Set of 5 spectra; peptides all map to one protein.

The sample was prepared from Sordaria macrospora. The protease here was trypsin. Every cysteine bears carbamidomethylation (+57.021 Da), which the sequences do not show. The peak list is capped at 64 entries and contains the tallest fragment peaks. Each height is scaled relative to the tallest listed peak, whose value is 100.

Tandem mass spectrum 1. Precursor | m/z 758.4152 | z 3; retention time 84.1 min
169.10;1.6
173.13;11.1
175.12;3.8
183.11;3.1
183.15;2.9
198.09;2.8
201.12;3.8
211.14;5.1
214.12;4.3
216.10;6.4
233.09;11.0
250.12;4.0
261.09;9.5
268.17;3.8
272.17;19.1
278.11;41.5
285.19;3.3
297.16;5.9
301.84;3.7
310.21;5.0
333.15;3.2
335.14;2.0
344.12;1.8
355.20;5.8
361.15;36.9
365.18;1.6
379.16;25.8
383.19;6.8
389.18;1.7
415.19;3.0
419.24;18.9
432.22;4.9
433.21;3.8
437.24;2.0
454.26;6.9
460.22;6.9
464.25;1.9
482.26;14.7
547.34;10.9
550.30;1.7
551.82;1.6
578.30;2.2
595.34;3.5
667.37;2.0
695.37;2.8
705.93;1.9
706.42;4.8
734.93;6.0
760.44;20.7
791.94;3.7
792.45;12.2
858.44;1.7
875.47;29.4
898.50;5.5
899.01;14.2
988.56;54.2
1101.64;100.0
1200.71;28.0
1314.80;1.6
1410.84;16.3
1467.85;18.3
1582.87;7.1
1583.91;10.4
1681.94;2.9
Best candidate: YNTVGGVN[+0.9840]GPLVILDNVKFPR
Confidence: 0.90
Fragment assignments:
169.10;1.6 <?>
173.13;11.1 <int TV-CO>
175.12;3.8 <y1>
183.11;3.1 <int TV-H2O>
183.15;2.9 <int PL-CO>
198.09;2.8 <int NT-H2O>
201.12;3.8 <int TV>
211.14;5.1 <int PL>
214.12;4.3 <int NV>
216.10;6.4 <int NT>
233.09;11.0 <?>
250.12;4.0 <a2>
261.09;9.5 <b2-NH3>
268.17;3.8 <int GPL>
272.17;19.1 <y2>
278.11;41.5 <b2>
285.19;3.3 <?>
297.16;5.9 <?>
301.84;3.7 <?>
310.21;5.0 <int PLV>
333.15;3.2 <?>
335.14;2.0 <?>
344.12;1.8 <?>
355.20;5.8 <?>
361.15;36.9 <b3-H2O>
365.18;1.6 <?>
379.16;25.8 <b3>
383.19;6.8 <int N[+0.9840]GPL>
389.18;1.7 <?>
415.19;3.0 <?>
419.24;18.9 <y3>
432.22;4.9 <?>
433.21;3.8 <?>
437.24;2.0 <?>
454.26;6.9 <?>
460.22;6.9 <b4-H2O>
464.25;1.9 <?>
482.26;14.7 <?>
547.34;10.9 <y4>
550.30;1.7 <?>
551.82;1.6 <?>
578.30;2.2 <?>
595.34;3.5 <?>
667.37;2.0 <?>
695.37;2.8 <?>
705.93;1.9 <y12++>
706.42;4.8 <?>
734.93;6.0 <?>
760.44;20.7 <y6>
791.94;3.7 <y14++>
792.45;12.2 <?>
858.44;1.7 <y7-NH3>
875.47;29.4 <y7>
898.50;5.5 <y17++>
899.01;14.2 <?>
988.56;54.2 <y8>
1101.64;100.0 <y9>
1200.71;28.0 <y10>
1314.80;1.6 <?>
1410.84;16.3 <y12>
1467.85;18.3 <y13>
1582.87;7.1 <y14>
1583.91;10.4 <?>
1681.94;2.9 <y15>

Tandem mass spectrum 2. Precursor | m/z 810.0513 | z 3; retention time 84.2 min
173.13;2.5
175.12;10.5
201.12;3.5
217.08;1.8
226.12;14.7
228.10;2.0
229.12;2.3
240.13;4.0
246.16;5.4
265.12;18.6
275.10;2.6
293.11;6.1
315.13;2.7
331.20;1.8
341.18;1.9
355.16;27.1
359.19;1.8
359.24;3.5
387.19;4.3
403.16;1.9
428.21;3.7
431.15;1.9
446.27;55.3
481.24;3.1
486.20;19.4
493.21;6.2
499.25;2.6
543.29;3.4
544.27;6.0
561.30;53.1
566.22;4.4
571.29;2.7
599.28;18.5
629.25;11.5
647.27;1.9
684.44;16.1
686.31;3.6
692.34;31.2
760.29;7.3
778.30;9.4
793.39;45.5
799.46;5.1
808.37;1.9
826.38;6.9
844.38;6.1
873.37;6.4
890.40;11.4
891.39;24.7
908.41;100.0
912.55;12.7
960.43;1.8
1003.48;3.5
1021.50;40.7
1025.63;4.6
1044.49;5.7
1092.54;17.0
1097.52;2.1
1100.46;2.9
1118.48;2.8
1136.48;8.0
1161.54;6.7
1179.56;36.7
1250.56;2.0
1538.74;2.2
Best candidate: EYPQEMISTGISAIDTMN[+0.9840]SIAR
Confidence: 0.99
Fragment assignments:
173.13;2.5 <int IS-CO>
175.12;10.5 <y1>
201.12;3.5 <int IS>
217.08;1.8 <int DT>
226.12;14.7 <int PQ>
228.10;2.0 <?>
229.12;2.3 <int ID>
240.13;4.0 <?>
246.16;5.4 <y2>
265.12;18.6 <a2>
275.10;2.6 <b2-H2O>
293.11;6.1 <b2>
315.13;2.7 <?>
331.20;1.8 <?>
341.18;1.9 <?>
355.16;27.1 <int PQE>
359.19;1.8 <int ISTG>
359.24;3.5 <y3>
387.19;4.3 <int SAID>
403.16;1.9 <?>
428.21;3.7 <?>
431.15;1.9 <?>
446.27;55.3 <y4>
481.24;3.1 <?>
486.20;19.4 <int PQEM>
493.21;6.2 <?>
499.25;2.6 <?>
543.29;3.4 <y5-H2O>
544.27;6.0 <y5-NH3>
561.30;53.1 <y5>
566.22;4.4 <?>
571.29;2.7 <?>
599.28;18.5 <int PQEMI>
629.25;11.5 <b5-H2O>
647.27;1.9 <b5>
684.44;16.1 <?>
686.31;3.6 <int PQEMIS>
692.34;31.2 <y6>
760.29;7.3 <b6-H2O>
778.30;9.4 <b6>
793.39;45.5 <y7>
799.46;5.1 <?>
808.37;1.9 <?>
826.38;6.9 <?>
844.38;6.1 <?>
873.37;6.4 <b7-H2O>
890.40;11.4 <y8-H2O>
891.39;24.7 <b7>
908.41;100.0 <y8>
912.55;12.7 <?>
960.43;1.8 <?>
1003.48;3.5 <y9-H2O>
1021.50;40.7 <y9>
1025.63;4.6 <?>
1044.49;5.7 <?>
1092.54;17.0 <y10>
1097.52;2.1 <?>
1100.46;2.9 <?>
1118.48;2.8 <b10-H2O>
1136.48;8.0 <b10>
1161.54;6.7 <y11-H2O>
1179.56;36.7 <y11>
1250.56;2.0 <?>
1538.74;2.2 <?>

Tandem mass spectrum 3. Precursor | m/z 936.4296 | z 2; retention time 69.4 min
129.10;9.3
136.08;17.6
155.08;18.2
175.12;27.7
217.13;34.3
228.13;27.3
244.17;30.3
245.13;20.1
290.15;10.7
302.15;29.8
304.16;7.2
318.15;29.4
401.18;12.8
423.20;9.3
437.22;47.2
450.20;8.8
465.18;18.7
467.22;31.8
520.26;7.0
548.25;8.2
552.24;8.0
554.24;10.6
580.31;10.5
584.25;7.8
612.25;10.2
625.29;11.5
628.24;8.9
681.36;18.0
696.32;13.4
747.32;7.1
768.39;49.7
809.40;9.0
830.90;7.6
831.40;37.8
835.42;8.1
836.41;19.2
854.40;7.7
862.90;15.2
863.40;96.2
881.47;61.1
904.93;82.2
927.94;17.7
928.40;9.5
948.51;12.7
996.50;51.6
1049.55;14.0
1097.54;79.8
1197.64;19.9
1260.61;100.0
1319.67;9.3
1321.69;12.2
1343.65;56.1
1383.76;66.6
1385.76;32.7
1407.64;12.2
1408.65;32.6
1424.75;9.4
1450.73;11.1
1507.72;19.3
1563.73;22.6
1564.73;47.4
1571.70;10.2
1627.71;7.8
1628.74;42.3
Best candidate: FPGYM[+15.9949]YTDLSTIYER
Confidence: 0.99
Fragment assignments:
129.10;9.3 <?>
136.08;17.6 <imm Y>
155.08;18.2 <?>
175.12;27.7 <y1>
217.13;34.3 <a2>
228.13;27.3 <?>
244.17;30.3 <?>
245.13;20.1 <b2>
290.15;10.7 <?>
302.15;29.8 <b3>
304.16;7.2 <y2>
318.15;29.4 <int PGY>
401.18;12.8 <?>
423.20;9.3 <?>
437.22;47.2 <?>
450.20;8.8 <y3-NH3>
465.18;18.7 <int PGYM[+15.9949]>
467.22;31.8 <y3>
520.26;7.0 <?>
548.25;8.2 <b5-CH4SO>
552.24;8.0 <?>
554.24;10.6 <?>
580.31;10.5 <y4>
584.25;7.8 <a5>
612.25;10.2 <b5>
625.29;11.5 <?>
628.24;8.9 <int PGYM[+15.9949]Y>
681.36;18.0 <y5>
696.32;13.4 <?>
747.32;7.1 <?>
768.39;49.7 <y6>
809.40;9.0 <?>
830.90;7.6 <y14-CH4SO++>
831.40;37.8 <?>
835.42;8.1 <?>
836.41;19.2 <?>
854.40;7.7 <?>
862.90;15.2 <y14++>
863.40;96.2 <?>
881.47;61.1 <y7>
904.93;82.2 <?>
927.94;17.7 <?>
928.40;9.5 <?>
948.51;12.7 <?>
996.50;51.6 <y8>
1049.55;14.0 <?>
1097.54;79.8 <y9>
1197.64;19.9 <?>
1260.61;100.0 <y10>
1319.67;9.3 <?>
1321.69;12.2 <?>
1343.65;56.1 <y11-CH4SO>
1383.76;66.6 <?>
1385.76;32.7 <?>
1407.64;12.2 <y11>
1408.65;32.6 <?>
1424.75;9.4 <?>
1450.73;11.1 <?>
1507.72;19.3 <?>
1563.73;22.6 <y13-CH4SO>
1564.73;47.4 <?>
1571.70;10.2 <?>
1627.71;7.8 <y13>
1628.74;42.3 <?>

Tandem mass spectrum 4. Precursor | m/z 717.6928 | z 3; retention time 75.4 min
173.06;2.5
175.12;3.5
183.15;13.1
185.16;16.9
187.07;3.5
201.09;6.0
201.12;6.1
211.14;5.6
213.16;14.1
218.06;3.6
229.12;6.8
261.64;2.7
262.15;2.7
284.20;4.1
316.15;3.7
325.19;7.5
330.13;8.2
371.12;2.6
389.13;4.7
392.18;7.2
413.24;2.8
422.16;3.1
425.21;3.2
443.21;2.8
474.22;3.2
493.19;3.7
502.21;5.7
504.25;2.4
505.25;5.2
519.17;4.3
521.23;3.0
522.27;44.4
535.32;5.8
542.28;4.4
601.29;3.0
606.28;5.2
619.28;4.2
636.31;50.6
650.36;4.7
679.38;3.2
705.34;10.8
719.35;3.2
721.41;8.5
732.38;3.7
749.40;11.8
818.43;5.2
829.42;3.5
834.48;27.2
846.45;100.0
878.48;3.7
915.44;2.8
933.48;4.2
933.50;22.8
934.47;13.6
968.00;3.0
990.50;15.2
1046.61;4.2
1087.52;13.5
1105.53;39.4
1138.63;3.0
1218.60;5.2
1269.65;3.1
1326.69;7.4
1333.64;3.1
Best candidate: VLAEEYLDIN[+0.9840]GSPINPYSR
Confidence: 0.99
Fragment assignments:
173.06;2.5 <int N[+0.9840]G>
175.12;3.5 <y1>
183.15;13.1 <int PI-CO>
185.16;16.9 <a2>
187.07;3.5 <?>
201.09;6.0 <int AE>
201.12;6.1 <int LD-CO>
211.14;5.6 <int PI>
213.16;14.1 <b2>
218.06;3.6 <?>
229.12;6.8 <int LD>
261.64;2.7 <y4++>
262.15;2.7 <y2>
284.20;4.1 <b3>
316.15;3.7 <?>
325.19;7.5 <int PIN>
330.13;8.2 <int AEE>
371.12;2.6 <?>
389.13;4.7 <?>
392.18;7.2 <int YLD>
413.24;2.8 <b4>
422.16;3.1 <int EEY>
425.21;3.2 <y3>
443.21;2.8 <int LAEE>
474.22;3.2 <?>
493.19;3.7 <int AEEY>
502.21;5.7 <?>
504.25;2.4 <?>
505.25;5.2 <y4-NH3>
519.17;4.3 <?>
521.23;3.0 <int EYLD>
522.27;44.4 <y4>
535.32;5.8 <?>
542.28;4.4 <b5>
601.29;3.0 <?>
606.28;5.2 <?>
619.28;4.2 <y5-NH3>
636.31;50.6 <y5>
650.36;4.7 <?>
679.38;3.2 <?>
705.34;10.8 <b6>
719.35;3.2 <?>
721.41;8.5 <?>
732.38;3.7 <?>
749.40;11.8 <y6>
818.43;5.2 <b7>
829.42;3.5 <y7-NH3>
834.48;27.2 <?>
846.45;100.0 <y7>
878.48;3.7 <?>
915.44;2.8 <b8-H2O>
933.48;4.2 <y8>
933.50;22.8 <?>
934.47;13.6 <?>
968.00;3.0 <?>
990.50;15.2 <y9>
1046.61;4.2 <?>
1087.52;13.5 <y10-H2O>
1105.53;39.4 <y10>
1138.63;3.0 <?>
1218.60;5.2 <b11>
1269.65;3.1 <?>
1326.69;7.4 <?>
1333.64;3.1 <y12>

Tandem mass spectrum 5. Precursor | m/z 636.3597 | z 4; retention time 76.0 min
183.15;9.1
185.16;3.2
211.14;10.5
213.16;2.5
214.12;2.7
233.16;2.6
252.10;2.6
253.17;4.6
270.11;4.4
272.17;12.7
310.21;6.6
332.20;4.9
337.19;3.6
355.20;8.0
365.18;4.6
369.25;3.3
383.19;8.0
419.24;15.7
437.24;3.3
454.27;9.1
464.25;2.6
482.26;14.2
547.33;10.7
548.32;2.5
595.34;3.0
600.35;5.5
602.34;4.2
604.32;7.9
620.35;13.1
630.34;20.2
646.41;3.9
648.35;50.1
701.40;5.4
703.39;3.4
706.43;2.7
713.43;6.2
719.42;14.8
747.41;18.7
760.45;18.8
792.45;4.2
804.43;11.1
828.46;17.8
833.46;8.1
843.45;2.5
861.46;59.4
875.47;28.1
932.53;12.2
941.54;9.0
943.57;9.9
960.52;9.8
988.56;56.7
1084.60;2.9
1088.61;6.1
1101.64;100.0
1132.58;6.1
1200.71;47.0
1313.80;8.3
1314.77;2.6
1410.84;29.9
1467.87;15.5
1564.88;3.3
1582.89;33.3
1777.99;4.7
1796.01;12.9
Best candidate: IRYNTVGGVN[+0.9840]GPLVILDNVKFPR
Confidence: 0.98
Fragment assignments:
183.15;9.1 <int PL-CO>
185.16;3.2 <int LV-CO>
211.14;10.5 <int PL>
213.16;2.5 <int LV>
214.12;2.7 <int NV>
233.16;2.6 <?>
252.10;2.6 <?>
253.17;4.6 <b2-NH3>
270.11;4.4 <int N[+0.9840]GP>
272.17;12.7 <y2>
310.21;6.6 <int PLV>
332.20;4.9 <?>
337.19;3.6 <?>
355.20;8.0 <?>
365.18;4.6 <?>
369.25;3.3 <?>
383.19;8.0 <int N[+0.9840]GPL>
419.24;15.7 <y3>
437.24;3.3 <?>
454.27;9.1 <?>
464.25;2.6 <?>
482.26;14.2 <?>
547.33;10.7 <y4>
548.32;2.5 <?>
595.34;3.0 <?>
600.35;5.5 <?>
602.34;4.2 <?>
604.32;7.9 <?>
620.35;13.1 <a5>
630.34;20.2 <b5-H2O>
646.41;3.9 <y5>
648.35;50.1 <b5>
701.40;5.4 <?>
703.39;3.4 <?>
706.43;2.7 <?>
713.43;6.2 <?>
719.42;14.8 <a6>
747.41;18.7 <b6>
760.45;18.8 <y6>
792.45;4.2 <?>
804.43;11.1 <b7>
828.46;17.8 <?>
833.46;8.1 <a8>
843.45;2.5 <b8-H2O>
861.46;59.4 <b8>
875.47;28.1 <y7>
932.53;12.2 <a9>
941.54;9.0 <?>
943.57;9.9 <?>
960.52;9.8 <b9>
988.56;56.7 <y8>
1084.60;2.9 <y9-NH3>
1088.61;6.1 <?>
1101.64;100.0 <y9>
1132.58;6.1 <b11>
1200.71;47.0 <y10>
1313.80;8.3 <y11>
1314.77;2.6 <?>
1410.84;29.9 <y12>
1467.87;15.5 <y13>
1564.88;3.3 <y14-H2O>
1582.89;33.3 <y14>
1777.99;4.7 <y17-H2O>
1796.01;12.9 <y17>

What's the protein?
Vacuolar proton pump subunit B (SMACR_06242, A0A8S8ZRD6).

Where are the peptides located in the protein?
IRYNTVGGVNGPLVILDNVKFPR (16-38), YNTVGGVNGPLVILDNVKFPR (18-38), VLAEEYLDINGSPINPYSR (116-134), EYPQEMISTGISAIDTMNSIAR (135-156), FPGYMYTDLSTIYER (298-312).

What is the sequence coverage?
They account for 79 of the protein's 514 residues (15%).